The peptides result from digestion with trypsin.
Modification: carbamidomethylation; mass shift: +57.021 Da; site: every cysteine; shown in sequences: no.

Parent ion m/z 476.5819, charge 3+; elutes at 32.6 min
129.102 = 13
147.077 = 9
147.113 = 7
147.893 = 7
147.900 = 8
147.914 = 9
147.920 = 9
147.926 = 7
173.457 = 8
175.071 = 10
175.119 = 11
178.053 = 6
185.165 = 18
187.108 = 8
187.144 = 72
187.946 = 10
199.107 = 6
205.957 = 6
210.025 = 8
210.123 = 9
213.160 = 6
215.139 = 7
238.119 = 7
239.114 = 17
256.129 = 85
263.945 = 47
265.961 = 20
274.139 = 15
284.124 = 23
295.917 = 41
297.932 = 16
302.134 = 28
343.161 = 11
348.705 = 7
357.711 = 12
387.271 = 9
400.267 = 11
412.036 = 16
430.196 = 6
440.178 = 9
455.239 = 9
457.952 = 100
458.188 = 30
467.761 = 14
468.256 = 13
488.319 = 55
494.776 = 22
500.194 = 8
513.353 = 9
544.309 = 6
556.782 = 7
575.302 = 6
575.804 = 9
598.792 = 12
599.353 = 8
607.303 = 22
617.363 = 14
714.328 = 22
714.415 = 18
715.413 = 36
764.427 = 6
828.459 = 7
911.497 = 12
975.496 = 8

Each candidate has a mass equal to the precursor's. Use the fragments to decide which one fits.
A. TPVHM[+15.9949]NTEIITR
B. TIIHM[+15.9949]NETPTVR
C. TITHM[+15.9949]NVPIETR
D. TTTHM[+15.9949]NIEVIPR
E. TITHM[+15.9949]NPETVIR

Selected: E, TITHM[+15.9949]NPETVIR. Matched b and y ions per candidate: 2 for A, 3 for B, 9 for C, 1 for D and 12 for E.

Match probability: 99%
Peak identities: 175.119: y1 | 187.144: a2 | 215.139: b2 | 348.705: y6-H2O++ | 357.711: y6++ | 387.271: y3 | 488.319: y4 | 500.194: THM[+15.9949]N internal | 556.782: y9++ | 575.302: y10-CH4SO++ | 575.804: y10-CH4SO++ isotope | 598.792: y10-NH3++ | 599.353: y5-H2O | 607.303: y10++ | 617.363: y5 | 714.328: b6 | 714.415: y6 | 828.459: y7 | 911.497: y8-CH4SO | 975.496: y8